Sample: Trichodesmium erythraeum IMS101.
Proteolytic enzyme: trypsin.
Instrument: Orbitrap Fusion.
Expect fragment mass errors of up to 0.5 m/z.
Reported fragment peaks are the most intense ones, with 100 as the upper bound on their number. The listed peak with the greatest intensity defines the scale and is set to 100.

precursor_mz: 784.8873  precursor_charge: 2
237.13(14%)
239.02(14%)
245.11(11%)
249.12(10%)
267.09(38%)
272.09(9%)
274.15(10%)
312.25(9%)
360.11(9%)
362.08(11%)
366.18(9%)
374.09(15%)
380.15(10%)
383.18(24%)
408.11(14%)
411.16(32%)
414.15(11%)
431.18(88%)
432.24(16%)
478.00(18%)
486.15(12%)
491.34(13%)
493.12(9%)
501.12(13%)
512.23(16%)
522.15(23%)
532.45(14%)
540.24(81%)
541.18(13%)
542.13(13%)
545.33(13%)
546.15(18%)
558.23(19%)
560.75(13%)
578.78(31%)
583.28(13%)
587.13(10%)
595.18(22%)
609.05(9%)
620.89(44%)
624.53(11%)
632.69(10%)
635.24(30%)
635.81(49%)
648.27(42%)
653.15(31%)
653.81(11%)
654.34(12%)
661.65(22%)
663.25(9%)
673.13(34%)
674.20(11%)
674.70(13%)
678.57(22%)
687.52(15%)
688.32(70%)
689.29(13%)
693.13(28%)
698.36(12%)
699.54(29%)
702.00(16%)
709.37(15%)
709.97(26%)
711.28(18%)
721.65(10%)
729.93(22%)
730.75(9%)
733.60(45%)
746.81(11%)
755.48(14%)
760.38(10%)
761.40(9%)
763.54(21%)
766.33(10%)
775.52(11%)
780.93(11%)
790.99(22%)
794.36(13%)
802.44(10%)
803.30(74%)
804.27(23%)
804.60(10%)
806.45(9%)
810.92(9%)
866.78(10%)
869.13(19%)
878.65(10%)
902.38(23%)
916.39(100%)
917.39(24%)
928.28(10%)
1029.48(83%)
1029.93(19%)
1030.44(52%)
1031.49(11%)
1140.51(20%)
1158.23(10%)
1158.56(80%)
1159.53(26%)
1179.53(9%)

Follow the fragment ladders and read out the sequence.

The precursor's neutral mass is 1567.760 Da, given m/z 784.8873 and charge 2+.

y ions in order from the C-terminus, measured from water plus a proton (19.018):
y? 360.11: +341.09 = a gap (residues unknown)
y? 431.18: +71.07 = A
y? 546.15: +114.97 = D
y? 688.32: +142.17 = a mass that would fit A + A
y? 803.30: +114.98 = D
y? 916.39: +113.09 = L/I
y? 1029.48: +113.09 = L/I
y? 1158.56: +129.08 = E
Last y -> MH+ (whole peptide): 410.21 = a gap (residues unknown)

b series, read from the N-terminus, beginning at a proton (1.007):
b? 274.15: +273.14 = a gap that may be C(+57.02) + L/I, or S + W (this step gives no order)
b? 411.16: +137.01 = H
b? 540.24: +129.08 = E
b? 653.15: +112.91 = L/I
b? 766.33: +113.18 = L/I

Together the steps give [gap 273.14]HELLD[gap 142.17]DA[gap 341.09], with each open stretch written as its mass. Each L may be isoleucine.

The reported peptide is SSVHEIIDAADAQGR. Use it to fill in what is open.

273.14 = SSV (calculated 273.132)
142.17 = AA (calculated 142.074)
341.09 = QGR (calculated 341.181)
Its calculated mass is 1567.759 Da, and the precursor gives 1567.760.

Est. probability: 99%
Fragment annotation:
274.15: b3
360.11: y3
383.18: a4
411.16: b4
414.15: y4-NH3
431.18: y4
432.24: y4 isotope
512.23: a5
522.15: b5-H2O
540.24: b5
541.18: b5 isotope
546.15: y5
635.24: b6-H2O
648.27: y12²⁺
653.15: b6
688.32: y7
689.29: y7 isotope
766.33: b7
803.30: y8
804.27: y8 isotope
916.39: y9
917.39: y9 isotope
1029.48: y10
1140.51: y11-H2O
1158.56: y11
1159.53: y11 isotope